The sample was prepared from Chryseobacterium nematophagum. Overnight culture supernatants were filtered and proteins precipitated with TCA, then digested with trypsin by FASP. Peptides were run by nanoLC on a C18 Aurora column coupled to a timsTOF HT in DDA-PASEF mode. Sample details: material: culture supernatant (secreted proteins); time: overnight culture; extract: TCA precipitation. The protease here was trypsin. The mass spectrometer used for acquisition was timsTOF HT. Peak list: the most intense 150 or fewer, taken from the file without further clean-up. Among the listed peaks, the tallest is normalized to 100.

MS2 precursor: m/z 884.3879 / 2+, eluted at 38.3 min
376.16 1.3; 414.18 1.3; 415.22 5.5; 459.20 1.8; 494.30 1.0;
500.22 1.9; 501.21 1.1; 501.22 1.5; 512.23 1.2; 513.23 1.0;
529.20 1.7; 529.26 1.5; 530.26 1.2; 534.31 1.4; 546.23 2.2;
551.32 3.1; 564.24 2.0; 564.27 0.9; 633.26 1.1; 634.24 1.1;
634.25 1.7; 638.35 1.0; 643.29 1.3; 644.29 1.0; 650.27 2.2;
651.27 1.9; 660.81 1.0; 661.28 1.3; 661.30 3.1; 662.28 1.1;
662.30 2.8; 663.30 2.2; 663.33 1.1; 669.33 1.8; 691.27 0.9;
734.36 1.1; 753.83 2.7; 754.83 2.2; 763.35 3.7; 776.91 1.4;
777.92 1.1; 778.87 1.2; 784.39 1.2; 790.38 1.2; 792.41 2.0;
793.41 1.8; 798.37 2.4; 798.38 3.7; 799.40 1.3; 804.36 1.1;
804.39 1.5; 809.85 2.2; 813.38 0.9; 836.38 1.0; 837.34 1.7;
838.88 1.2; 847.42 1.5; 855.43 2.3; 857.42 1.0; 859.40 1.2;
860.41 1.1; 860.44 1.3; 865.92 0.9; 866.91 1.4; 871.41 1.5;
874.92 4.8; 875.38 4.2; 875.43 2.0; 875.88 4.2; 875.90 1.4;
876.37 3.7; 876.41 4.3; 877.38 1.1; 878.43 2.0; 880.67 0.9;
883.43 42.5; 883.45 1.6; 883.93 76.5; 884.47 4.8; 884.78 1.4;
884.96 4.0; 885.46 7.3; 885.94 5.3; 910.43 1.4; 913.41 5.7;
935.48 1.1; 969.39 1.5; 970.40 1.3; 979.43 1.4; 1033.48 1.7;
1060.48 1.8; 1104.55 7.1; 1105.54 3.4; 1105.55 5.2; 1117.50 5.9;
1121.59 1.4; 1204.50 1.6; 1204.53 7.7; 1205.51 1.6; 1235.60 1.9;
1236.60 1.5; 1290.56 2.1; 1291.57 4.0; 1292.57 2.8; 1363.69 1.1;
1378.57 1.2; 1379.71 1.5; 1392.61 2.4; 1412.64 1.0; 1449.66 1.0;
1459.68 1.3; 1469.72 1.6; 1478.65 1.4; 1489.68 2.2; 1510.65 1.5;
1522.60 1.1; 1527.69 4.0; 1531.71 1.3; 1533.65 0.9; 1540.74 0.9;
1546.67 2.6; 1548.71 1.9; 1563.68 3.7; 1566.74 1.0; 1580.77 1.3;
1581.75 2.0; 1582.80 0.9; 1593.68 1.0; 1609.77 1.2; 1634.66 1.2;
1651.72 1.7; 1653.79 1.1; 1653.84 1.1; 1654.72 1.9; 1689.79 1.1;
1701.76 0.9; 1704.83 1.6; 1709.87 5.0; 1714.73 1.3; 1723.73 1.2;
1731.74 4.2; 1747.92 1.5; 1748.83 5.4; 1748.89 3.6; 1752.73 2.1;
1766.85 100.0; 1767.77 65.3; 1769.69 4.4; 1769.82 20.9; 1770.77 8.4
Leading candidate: FGGNTSSGFDC(cam)SGFTVK (90%)
Calculated monoisotopic mass: 1766.7570 Da
Matched intensity: 22%
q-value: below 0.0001
Precursor neutral mass: 1766.761 Da
Stretches of unproven order: F1-G2, F14-T15, V16-K17
Assignments:
  494.30 y4
  551.32 y5
  638.35 y6
  798.38 y7
  913.41 y8
  1060.48 y9
  1117.50 y10
  1204.53 y11
  1291.57 y12
  1392.61 y13
  753.83 y14^2
  1563.68 y15
  376.16 b4
  564.24 b6
  1522.60 b15
  459.20 b5-H2O
  546.23 b6-H2O
  633.26 b7-H2O
  634.25 b7-NH3
  691.27 b8-NH3
  875.38 prec-H2O^2
  1767.77 prec
  875.88 prec-H2O^2 iso1
  876.37 prec-H2O^2 iso2
  1292.57 y12 iso1